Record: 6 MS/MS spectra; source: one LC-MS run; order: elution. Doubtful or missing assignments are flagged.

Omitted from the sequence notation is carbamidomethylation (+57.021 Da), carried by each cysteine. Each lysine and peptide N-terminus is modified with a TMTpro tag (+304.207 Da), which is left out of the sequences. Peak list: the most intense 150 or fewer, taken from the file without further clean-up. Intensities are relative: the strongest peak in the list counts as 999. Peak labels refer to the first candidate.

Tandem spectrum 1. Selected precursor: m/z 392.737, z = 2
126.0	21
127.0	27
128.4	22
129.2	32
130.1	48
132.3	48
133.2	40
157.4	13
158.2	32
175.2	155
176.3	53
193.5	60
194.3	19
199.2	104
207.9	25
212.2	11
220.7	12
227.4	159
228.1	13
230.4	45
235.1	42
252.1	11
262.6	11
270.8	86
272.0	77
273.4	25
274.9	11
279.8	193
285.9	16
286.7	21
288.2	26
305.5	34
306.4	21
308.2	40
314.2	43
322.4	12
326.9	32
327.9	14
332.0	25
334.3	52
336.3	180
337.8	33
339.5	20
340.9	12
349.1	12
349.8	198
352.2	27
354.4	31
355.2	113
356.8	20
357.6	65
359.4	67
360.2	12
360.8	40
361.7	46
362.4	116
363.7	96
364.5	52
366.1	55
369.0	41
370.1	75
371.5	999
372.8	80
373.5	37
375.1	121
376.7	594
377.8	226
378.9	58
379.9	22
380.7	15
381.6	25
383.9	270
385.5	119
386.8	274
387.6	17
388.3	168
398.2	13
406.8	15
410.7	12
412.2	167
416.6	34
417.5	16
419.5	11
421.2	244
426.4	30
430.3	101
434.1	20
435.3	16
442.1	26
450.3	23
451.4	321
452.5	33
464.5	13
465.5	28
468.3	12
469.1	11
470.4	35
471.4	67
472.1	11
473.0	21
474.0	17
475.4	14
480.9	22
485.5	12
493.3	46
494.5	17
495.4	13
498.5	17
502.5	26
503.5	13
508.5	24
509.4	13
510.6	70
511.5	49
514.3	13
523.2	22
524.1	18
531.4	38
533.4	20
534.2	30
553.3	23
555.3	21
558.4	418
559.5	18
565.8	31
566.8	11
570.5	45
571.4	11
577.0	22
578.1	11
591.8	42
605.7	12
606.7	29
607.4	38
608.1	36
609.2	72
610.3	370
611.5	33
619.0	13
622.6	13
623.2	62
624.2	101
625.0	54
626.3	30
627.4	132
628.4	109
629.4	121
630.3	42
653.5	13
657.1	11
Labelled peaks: none made
What it could be: not identified

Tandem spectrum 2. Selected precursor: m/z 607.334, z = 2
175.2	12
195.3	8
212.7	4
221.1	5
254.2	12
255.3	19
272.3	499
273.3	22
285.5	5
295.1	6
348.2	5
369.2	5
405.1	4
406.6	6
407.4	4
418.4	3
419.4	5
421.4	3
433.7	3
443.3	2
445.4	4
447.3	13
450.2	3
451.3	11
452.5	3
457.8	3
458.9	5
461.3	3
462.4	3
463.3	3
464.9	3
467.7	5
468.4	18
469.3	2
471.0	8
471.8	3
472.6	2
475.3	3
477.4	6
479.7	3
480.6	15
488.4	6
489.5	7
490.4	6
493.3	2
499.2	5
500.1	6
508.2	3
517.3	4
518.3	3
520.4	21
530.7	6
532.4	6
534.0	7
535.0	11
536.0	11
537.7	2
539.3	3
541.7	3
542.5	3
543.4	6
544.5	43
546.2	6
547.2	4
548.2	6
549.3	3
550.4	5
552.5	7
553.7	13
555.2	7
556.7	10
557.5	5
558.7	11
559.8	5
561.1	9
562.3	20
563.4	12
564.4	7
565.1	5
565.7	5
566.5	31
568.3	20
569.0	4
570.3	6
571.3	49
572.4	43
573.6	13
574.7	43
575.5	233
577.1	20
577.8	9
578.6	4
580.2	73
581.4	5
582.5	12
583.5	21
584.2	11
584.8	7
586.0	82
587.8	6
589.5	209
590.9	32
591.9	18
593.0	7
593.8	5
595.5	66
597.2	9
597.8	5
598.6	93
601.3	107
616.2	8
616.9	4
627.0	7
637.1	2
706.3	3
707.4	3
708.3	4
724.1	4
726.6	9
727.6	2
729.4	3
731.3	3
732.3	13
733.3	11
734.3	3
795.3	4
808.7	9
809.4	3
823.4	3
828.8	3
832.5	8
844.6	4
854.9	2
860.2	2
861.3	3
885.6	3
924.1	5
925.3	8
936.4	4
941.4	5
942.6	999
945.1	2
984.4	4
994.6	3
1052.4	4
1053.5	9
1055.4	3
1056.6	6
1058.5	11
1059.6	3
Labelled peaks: none made
What it could be: unidentified

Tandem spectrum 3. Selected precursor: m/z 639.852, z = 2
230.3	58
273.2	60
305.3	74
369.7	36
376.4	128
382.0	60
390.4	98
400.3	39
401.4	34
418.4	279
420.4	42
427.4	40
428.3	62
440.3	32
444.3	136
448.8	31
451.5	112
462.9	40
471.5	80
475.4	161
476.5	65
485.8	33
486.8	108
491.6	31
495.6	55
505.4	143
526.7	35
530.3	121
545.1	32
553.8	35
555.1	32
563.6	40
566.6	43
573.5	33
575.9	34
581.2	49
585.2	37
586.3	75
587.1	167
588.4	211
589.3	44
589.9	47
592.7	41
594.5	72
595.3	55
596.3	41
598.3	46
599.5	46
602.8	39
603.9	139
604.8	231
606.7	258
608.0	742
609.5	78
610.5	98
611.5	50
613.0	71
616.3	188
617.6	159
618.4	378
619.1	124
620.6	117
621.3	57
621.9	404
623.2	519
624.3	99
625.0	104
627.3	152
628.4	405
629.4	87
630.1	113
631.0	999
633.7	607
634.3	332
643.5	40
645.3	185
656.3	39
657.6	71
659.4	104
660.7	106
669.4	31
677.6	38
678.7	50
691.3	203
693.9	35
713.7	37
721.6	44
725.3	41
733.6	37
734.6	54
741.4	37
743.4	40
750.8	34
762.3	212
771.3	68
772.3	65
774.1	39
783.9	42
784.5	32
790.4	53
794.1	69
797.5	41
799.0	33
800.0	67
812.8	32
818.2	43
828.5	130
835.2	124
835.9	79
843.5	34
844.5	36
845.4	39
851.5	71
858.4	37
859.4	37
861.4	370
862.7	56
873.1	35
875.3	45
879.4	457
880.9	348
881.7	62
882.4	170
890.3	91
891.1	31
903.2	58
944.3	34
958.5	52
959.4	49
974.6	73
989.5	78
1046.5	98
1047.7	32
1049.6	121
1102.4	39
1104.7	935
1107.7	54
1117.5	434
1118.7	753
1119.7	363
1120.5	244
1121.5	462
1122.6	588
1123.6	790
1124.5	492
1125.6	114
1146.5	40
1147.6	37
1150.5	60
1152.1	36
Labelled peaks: 645.3 = y5 | 861.4 = y7 +SE | 418.4 = b1 +L | 505.4 = b2 +S | 634.3 = b3 +E | 762.3 = b4 +Q | 890.3 = b5 +Q | 989.5 = b6 +V | 1104.7 = b7 +D | 627.3 = y5-H2O | 616.3 = b3-H2O | 390.4 = a1 | 631.0 = precursor-H2O²⁺ | 891.1 = b5 M+1
What it could be:
1. LSEQQVDR (high)
Theoretical neutral mass: 1277.6900 Da
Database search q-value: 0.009

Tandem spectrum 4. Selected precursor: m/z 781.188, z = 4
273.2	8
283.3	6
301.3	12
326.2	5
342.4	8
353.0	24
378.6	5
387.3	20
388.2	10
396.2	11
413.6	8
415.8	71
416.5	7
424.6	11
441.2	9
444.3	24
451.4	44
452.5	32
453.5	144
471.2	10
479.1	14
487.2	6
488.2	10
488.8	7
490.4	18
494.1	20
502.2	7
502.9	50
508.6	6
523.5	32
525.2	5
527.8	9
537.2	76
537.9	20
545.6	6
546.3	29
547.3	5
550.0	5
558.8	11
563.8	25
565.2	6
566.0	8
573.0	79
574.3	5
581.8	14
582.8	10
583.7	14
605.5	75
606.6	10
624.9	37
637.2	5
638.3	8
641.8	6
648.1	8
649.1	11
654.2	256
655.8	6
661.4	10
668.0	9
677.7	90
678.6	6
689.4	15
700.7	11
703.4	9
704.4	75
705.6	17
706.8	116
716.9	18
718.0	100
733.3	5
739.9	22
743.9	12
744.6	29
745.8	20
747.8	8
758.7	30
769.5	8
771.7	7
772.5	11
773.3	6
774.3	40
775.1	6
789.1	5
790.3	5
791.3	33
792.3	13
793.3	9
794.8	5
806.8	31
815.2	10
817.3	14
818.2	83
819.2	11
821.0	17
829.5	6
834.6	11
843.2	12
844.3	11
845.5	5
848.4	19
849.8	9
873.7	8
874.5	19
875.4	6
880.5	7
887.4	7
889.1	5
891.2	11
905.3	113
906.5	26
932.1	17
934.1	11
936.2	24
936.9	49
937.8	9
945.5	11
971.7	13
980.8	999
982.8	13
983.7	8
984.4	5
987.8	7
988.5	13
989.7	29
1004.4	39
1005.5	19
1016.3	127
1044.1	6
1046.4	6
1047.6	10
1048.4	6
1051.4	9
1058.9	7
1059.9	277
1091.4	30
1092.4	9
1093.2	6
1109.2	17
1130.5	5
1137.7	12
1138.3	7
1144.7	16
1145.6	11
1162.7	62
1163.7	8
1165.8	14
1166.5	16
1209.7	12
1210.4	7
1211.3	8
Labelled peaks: none made
What it could be: unassigned

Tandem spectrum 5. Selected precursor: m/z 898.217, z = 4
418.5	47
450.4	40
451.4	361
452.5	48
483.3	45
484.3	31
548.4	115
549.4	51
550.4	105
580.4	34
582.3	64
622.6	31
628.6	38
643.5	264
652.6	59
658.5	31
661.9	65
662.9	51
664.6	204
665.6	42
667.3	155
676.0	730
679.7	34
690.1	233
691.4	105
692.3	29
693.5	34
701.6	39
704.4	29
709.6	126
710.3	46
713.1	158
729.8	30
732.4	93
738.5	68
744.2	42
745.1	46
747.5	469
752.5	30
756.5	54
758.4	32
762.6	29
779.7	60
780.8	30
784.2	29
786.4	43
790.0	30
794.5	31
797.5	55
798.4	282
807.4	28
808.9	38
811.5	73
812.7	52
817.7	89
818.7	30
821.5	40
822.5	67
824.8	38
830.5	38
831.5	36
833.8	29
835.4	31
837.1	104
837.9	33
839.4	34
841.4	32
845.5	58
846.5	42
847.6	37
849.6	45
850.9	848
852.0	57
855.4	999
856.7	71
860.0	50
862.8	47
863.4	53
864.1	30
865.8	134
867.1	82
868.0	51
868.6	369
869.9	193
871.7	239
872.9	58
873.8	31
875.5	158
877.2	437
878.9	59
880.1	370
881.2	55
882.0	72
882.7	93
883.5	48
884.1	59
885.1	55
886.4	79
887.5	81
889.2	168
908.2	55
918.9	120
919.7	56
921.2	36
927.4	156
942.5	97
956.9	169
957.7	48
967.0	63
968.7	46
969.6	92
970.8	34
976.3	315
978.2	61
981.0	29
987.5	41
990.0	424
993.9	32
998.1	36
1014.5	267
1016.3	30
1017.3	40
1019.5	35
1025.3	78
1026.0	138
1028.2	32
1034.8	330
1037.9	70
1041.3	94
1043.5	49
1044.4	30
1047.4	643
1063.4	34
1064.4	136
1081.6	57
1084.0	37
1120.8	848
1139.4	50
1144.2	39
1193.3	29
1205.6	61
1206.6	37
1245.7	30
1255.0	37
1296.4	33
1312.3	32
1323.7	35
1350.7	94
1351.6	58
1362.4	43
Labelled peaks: none made
What it could be: no reliable match

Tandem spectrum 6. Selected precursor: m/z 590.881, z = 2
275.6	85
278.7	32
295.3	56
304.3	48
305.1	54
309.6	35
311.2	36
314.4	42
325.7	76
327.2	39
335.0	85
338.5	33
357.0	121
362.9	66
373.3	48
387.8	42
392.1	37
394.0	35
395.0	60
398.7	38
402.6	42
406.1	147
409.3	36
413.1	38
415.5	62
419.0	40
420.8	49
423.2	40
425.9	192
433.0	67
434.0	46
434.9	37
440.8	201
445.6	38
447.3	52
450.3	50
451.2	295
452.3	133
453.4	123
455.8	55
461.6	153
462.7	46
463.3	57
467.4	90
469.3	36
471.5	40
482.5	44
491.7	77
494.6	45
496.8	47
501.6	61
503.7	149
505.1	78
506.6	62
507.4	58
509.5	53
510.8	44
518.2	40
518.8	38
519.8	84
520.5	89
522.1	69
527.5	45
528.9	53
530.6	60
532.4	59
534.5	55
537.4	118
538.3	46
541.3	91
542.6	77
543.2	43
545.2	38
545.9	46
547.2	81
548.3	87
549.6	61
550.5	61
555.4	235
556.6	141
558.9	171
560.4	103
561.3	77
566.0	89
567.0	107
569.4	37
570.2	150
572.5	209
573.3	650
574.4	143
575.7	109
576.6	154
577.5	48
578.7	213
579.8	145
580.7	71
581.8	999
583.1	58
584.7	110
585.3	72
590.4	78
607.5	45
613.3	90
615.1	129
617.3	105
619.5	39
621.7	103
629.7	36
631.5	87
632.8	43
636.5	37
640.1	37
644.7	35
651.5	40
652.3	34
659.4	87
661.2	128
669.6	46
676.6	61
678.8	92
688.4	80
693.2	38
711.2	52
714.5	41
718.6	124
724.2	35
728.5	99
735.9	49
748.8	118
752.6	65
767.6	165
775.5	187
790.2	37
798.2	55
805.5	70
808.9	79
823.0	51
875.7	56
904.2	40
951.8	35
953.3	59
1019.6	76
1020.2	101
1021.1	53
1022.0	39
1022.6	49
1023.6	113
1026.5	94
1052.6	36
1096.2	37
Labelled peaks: none made
What it could be: unassigned

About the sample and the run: The sample analysed here came from Homo sapiens. The study maps ERK-dependent protein and phosphosite changes in KRAS mutant pancreatic cancer cell lines treated with the selective ERK1/2 inhibitor SCH772984 or DMSO for 1 and 24 h. Each cell line forms one TMTpro 16-plex set (quadruplicates per condition and time), fractionated by high-pH reversed phase and analysed for global proteome and Fe-NTA/TiO2-enriched phosphoproteome. Urea lysis, reduction/alkylation, LysC/trypsin digestion, TMTpro 16-plex labelling, high-pH RP fractionation (24 proteome fractions; Fe-NTA then TiO2 phosphoenrichment), nanoLC C18 120 min on Orbitrap Fusion Lumos, SPS-MS3 for proteome, HCD MS2 for phosphoproteome. The sample: material: cultured cells; health: pancreatic ductal adenocarcinoma (KRAS mutant); extract: total peptides (global proteome); multiplexed conditions: SCH772984 1 uM vs vehicle (DMSO), 1 h and 24 h; fraction: 8. Proteins were proteolysed with trypsin. Fragmentation: CID; instrument: Orbitrap Fusion Lumos. Fragment masses are of low resolution, good to about 0.5 m/z.